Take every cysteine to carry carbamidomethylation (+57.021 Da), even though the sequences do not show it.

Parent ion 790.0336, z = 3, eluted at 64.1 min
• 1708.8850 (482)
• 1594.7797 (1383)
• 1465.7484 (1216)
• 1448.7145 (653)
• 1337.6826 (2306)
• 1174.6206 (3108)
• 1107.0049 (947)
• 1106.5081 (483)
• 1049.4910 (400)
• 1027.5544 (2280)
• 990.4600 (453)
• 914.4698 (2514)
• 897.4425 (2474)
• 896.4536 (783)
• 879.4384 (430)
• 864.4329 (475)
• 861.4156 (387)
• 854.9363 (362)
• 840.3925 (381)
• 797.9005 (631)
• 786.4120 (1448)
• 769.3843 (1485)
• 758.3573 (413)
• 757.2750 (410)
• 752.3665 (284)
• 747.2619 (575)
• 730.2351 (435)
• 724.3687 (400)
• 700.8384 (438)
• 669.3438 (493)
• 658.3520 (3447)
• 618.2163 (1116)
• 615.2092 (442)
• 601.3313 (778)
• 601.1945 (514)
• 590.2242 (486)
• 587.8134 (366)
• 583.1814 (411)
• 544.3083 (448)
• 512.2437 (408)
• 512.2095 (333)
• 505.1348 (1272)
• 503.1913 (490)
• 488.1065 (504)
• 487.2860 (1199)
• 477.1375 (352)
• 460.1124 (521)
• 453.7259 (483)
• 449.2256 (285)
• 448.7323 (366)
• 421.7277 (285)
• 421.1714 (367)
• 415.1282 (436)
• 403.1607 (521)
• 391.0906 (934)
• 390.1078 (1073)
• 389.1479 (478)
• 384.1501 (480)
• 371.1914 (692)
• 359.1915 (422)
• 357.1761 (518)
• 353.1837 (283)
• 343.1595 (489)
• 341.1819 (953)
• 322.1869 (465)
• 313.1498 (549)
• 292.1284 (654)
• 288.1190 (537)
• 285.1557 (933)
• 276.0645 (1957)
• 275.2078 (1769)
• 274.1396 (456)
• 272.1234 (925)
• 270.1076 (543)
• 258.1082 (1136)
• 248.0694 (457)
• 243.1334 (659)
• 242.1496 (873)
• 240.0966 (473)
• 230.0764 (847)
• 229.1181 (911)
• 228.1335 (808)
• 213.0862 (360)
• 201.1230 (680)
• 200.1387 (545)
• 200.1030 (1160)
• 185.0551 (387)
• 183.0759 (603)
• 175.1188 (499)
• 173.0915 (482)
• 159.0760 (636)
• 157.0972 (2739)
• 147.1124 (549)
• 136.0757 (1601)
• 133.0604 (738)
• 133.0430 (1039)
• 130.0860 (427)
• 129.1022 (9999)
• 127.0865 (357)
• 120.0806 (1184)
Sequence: [+43.0058]-IDCDNLEQYFIQQGGGPDKK [secure]
Calculated monoisotopic mass: 2367.0801 Da | Precursor mass error: -0.5 ppm | Cleavages seen: 15 of 19 | From protein: ATP-dependent RNA helicase DDX1 (DDX1, Q92499) | Organism: Homo sapiens | Measured neutral mass: 2367.079 Da | Order taken from the database: C3-L6, P17-D18
Fragment ions:
- 120.0806: imm(F)
- 129.1022: a1
- 130.0860: y1-NH3
- 133.0430: imm(C(cam))
- 136.0757: imm(Y)
- 147.1124: y1
- 157.0972: b1
- 200.1387: internal NL-CO
- 213.0862: internal PD
- 228.1335: internal NL
- 230.0764: internal DN
- 240.0966: internal EQ-H2O
- 242.1496: internal IQ
- 243.1334: internal LE
- 248.0694: internal DC-CO
- 258.1082: internal EQ
- 270.1076: internal GPD
- 272.1234: b2
- 275.2078: y2
- 276.0645: internal DC
- 292.1284: internal QY
- 341.1819: internal PDK
- 343.1595: internal DNL
- 353.1837: internal LEQ-H2O
- 357.1761: internal NLE
- 371.1914: internal LEQ
- 390.1078: internal CDN
- 391.0906: internal DCD
- 403.1607: internal EQY-H2O
- 421.1714: internal EQY
- 448.7323: y9-H2O++
- 449.2256: y9-NH3++
- 487.2860: y4
- 503.1913: internal CDNL
- 505.1348: internal DCDN
- 544.3083: y5
- 587.8134: y11++
- 601.3313: y6
- 658.3520: y7
- 669.3438: y12++
- 724.3687: y13-H2O++
- 757.2750: b6-NH3
- 769.3843: y8-NH3
- 786.4120: y8
- 797.9005: y14++
- 896.4536: y9-H2O
- 897.4425: y9-NH3
- 914.4698: y9
- 1027.5544: y10
- 1106.5081: y19++
- 1107.0049: y19++ isotope
- 1174.6206: y11
- 1337.6826: y12
- 1448.7145: y13-NH3
- 1465.7484: y13
- 1594.7797: y14

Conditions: Taxon: Homo sapiens. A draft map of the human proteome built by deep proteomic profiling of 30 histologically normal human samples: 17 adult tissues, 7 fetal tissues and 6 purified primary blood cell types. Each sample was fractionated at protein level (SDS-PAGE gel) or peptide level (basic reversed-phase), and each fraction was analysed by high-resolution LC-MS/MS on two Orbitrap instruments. Sample details: clinical group: histologically normal; time: adult; material: CD4+ T cells; extract: basic reversed-phase peptide fractionation; method: basic reversed-phase fractionation, LTQ Orbitrap Elite; fraction: 05. Proteins were digested with trypsin. Fragmentation = HCD.